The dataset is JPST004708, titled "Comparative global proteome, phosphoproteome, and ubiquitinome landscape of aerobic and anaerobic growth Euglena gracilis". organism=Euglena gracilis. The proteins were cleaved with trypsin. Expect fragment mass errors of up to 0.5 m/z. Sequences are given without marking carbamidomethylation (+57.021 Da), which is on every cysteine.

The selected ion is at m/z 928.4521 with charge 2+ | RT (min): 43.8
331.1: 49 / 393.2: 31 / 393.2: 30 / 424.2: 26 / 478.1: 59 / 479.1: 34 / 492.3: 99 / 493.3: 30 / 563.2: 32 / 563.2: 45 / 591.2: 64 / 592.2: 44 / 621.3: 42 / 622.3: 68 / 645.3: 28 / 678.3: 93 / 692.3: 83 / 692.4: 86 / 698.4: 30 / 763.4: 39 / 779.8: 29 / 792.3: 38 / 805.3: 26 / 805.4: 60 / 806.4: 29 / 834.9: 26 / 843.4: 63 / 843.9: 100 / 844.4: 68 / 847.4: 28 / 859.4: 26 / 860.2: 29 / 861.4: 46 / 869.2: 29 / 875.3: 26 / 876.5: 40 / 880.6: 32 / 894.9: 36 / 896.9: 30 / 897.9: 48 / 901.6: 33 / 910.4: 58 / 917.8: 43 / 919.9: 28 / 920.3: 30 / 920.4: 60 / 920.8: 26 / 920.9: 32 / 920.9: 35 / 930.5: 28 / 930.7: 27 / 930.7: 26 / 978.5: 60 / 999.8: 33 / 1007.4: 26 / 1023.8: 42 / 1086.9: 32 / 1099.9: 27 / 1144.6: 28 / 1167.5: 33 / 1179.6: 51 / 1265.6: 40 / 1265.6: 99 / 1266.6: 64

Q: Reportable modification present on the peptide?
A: Yes, it has oxidation on M4.

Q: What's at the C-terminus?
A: Arginine (R)

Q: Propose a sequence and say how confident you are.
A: AVCM[Oxidation]ISNSTAIAEVFAR
Confidence: firm, 99%

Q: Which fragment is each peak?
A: 331.1 is b3, 393.2 is y3, 478.1 is b4, 492.3 is y4, 493.3 is y4 M+1, 591.2 is b5, 621.3 is y5, 678.3 is b6, 692.4 is y6, 763.4 is y14++, 792.3 is b7, 805.4 is y7, 806.4 is y7 M+1, 843.4 is y15++, 859.4 is y8-NH3, 861.4 is b8-H2O, 876.5 is y8, 1265.6 is y12, 1266.6 is y12 M+1

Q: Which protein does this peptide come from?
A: Tubulin alpha chain (TUBA, P33625), residues 374 to 390; it is shared, with other genes numbering 1.

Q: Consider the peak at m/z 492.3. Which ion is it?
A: The ion y4 accounts for m/z 492.3: the last 4 residues (VFAR), charge 1+.

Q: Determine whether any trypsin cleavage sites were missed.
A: No missed sites.

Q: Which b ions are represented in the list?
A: b3, b4, b5, b6 and b7.